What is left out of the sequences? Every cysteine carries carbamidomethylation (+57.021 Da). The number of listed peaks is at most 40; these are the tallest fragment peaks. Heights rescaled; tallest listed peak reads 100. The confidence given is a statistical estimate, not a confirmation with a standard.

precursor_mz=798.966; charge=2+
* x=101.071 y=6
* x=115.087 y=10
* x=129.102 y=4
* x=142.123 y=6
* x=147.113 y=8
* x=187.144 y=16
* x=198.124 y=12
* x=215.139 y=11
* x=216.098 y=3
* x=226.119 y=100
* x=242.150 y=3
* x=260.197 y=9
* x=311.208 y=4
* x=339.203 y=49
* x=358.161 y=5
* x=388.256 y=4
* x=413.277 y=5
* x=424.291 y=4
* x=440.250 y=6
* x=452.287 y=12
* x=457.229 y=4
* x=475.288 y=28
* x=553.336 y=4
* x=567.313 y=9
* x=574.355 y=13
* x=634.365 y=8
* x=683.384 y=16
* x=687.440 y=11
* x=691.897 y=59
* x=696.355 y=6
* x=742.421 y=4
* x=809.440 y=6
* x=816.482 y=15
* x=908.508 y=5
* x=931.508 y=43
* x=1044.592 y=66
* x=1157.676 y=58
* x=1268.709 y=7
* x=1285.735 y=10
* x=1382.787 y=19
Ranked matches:
- ITPQIIDELVSQIK (99%)
Modified residues: none
Calculated mass: 1595.9134 Da
Matched intensity: 94%
Measured neutral mass: 1595.917 Da
Stretches of unproven order: none
Assigned peaks:
internal PQ	226.119
y9	1044.592
y12(2+)	691.897
y10	1157.676
internal PQI	339.203
y8	931.508
y4	475.288
y12	1382.787
a2	187.144
y12-NH3(2+)	683.384
y7	816.482
y5	574.355
internal PQ-CO	198.124
internal PQII	452.287
y6	687.440
b2	215.139
y11	1285.735
y2	260.197
internal PQIID	567.313
y11-H2O(2+)	634.365
y1	147.113
y11-NH3	1268.709
b4	440.250
internal PQIIDE	696.355
imm. Q	101.071
internal IDE	358.161
y13(2+)	742.421
b5	553.336
internal DELV	457.229
y3	388.256
y1-H2O	129.102
internal QI	242.150
internal SQ	216.098

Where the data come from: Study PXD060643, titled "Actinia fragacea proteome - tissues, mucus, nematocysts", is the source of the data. The sample comes from Actinia fragacea. Sample details: extract: SDT buffer protein extract, trypsin digest. Proteolytic enzyme: trypsin. Fragmentation was carried out by HCD, with Q Exactive HF as the instrument.